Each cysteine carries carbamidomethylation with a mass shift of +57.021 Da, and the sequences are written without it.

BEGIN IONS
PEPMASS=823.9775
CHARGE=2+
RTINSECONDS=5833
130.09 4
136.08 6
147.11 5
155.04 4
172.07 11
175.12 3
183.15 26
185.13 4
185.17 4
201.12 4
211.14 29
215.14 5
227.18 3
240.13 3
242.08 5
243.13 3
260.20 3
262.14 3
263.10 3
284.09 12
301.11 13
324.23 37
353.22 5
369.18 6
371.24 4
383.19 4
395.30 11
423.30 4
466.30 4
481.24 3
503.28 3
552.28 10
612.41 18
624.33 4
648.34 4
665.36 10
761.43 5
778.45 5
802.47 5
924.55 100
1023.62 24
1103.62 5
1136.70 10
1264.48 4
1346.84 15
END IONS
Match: NGEPLLVPTNPAALLK
Probability correct: 99%
PTMs: none
Precursor error: +0.1 ppm
Matched intensity: 78%
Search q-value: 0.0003
Protein: Protoporphyrinogen oxidase (KK1_017948, A0A151T8J4)
Location: 103-118
Protein's organism: Cajanus cajan
Marked peaks:
* 924.55 = y9
* 324.23 = internal PLL
* 211.14 = internal PL
* 183.15 = internal PL-CO
* 1023.62 = y10
* 612.41 = y6
* 1346.84 = y13
* 301.11 = b3
* 284.09 = b3-NH3
* 172.07 = b2
* 1136.70 = y11
* 552.28 = internal PTNPAA
* 147.11 = y1
* 353.22 = internal PAAL
* 423.30 = internal PLLV
* 130.09 = y1-NH3
* 466.30 = internal PAALL
* 185.13 = internal AL
* 624.33 = b6
* 155.04 = b2-NH3
* 481.24 = internal PTNPA
* 227.18 = internal LL
* 260.20 = y2
* 240.13 = internal PAA

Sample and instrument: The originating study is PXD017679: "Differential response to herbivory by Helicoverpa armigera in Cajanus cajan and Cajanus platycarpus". The sample is from Cajanus cajan. Leaf proteomes of pod borer susceptible Cajanus cajan and resistant wild relative Cajanus platycarpus are compared after Helicoverpa armigera herbivory. The design likely includes control and herbivore-fed leaves at time points such as 96 h. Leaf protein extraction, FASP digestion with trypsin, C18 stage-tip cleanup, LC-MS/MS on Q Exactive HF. Experimental condition: material: leaf. The digest was prepared with trypsin. Data were collected on Q Exactive HF.